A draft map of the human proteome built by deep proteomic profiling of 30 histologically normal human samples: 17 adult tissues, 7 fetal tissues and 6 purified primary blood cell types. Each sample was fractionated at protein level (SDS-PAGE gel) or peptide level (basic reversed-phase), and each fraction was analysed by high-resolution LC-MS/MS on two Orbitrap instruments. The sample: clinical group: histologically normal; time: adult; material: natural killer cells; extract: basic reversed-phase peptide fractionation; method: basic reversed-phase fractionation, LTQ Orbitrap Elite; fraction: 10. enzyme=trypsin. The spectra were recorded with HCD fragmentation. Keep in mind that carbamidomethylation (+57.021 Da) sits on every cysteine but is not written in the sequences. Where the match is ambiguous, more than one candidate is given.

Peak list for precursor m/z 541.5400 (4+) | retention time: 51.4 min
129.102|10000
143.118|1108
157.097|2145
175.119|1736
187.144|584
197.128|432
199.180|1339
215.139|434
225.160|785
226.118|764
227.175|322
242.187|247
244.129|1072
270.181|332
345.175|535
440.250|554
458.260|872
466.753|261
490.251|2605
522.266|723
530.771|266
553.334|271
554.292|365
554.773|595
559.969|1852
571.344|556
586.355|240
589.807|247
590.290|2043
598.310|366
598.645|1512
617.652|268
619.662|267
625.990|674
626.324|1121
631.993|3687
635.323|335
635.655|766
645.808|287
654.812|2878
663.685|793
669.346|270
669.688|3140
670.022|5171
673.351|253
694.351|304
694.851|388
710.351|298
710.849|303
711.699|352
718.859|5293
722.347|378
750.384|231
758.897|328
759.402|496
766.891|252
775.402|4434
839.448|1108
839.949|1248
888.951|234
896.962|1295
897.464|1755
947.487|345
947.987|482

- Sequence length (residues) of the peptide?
  Length: 18 residues.

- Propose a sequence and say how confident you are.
  [Carbamyl]-ILTDKLKEAETRAEFAER
Confidence in the match: confident, 99%

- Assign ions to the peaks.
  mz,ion
175.119,y1
522.266,y4
722.347,y6
490.251,y8++
554.773,y9++
590.290,y10++
654.812,y11++
718.859,y12++
775.402,y13++
839.448,y14++
559.969,y14+++
896.962,y15++
598.310,y15+++
947.487,y16++
631.993,y16+++
669.688,y17+++
157.097,b1
270.181,b2
663.685,b17+++
645.808,y11-H2O++
710.351,y12-NH3++
766.891,y13-NH3++
129.102,a1
242.187,a2
187.144,int LT-CO
197.128,int LT-H2O
215.139,int LT
244.129,int DK
345.175,int TDK
458.260,int LTDK
670.022,y17+++ iso1
710.849,y12-NH3++ iso1
839.949,y14++ iso1
897.464,y15++ iso1
947.987,y16++ iso1

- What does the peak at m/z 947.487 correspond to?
  m/z 947.487 is due to y16++, that is, the last 16 residues (TDKLKEAETRAEFAER), charge 2+.